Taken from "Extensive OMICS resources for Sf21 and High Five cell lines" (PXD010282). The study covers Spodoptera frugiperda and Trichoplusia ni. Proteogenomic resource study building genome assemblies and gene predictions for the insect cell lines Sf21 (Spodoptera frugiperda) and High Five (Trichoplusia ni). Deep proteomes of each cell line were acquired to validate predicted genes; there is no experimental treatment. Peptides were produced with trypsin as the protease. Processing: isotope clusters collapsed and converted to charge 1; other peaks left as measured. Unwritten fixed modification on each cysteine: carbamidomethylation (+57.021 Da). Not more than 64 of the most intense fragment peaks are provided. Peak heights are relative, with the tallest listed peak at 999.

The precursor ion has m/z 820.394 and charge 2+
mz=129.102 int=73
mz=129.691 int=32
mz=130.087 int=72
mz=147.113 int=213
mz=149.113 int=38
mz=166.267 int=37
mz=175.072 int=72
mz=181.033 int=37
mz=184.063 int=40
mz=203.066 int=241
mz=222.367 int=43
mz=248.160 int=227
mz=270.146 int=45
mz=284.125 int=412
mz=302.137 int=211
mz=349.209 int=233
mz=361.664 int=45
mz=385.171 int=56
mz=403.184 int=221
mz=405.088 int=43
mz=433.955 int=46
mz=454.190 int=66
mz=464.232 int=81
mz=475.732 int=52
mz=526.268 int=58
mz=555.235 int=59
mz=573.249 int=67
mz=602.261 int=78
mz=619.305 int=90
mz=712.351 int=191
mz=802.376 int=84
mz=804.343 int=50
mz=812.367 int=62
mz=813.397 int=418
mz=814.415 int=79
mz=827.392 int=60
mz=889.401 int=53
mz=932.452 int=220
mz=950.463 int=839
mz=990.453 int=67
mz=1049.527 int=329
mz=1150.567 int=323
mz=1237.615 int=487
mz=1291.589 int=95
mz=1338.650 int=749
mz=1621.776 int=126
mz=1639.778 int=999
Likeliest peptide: DSVTSTVHTTFDTTK
How sure: high
Chemical formula: C69H110N18O28 | Calculated monoisotopic mass: 1638.7737 Da | Intensity explained: 86% | Cleavages seen: 12 of 14 | Taxon: Trichoplusia ni | Observed mass: 1638.773 Da | Order taken from the database: D1-S2, T10-F11
Assignments:
- 147.113: y1
- 248.160: y2
- 349.209: y3
- 464.232: y4
- 712.351: y6
- 813.397: y7
- 950.463: y8
- 475.732: y8^2
- 1049.527: y9
- 1150.567: y10
- 1237.615: y11
- 619.305: y11^2
- 1338.650: y12
- 203.066: b2
- 302.137: b3
- 403.184: b4
- 827.392: b8
- 1291.589: b12
- 129.102: y1-H2O
- 130.087: y1-NH3
- 932.452: y8-H2O
- 284.125: b3-H2O
- 385.171: b4-H2O
- 573.249: b6-H2O
- 175.072: a2
- 1639.778: p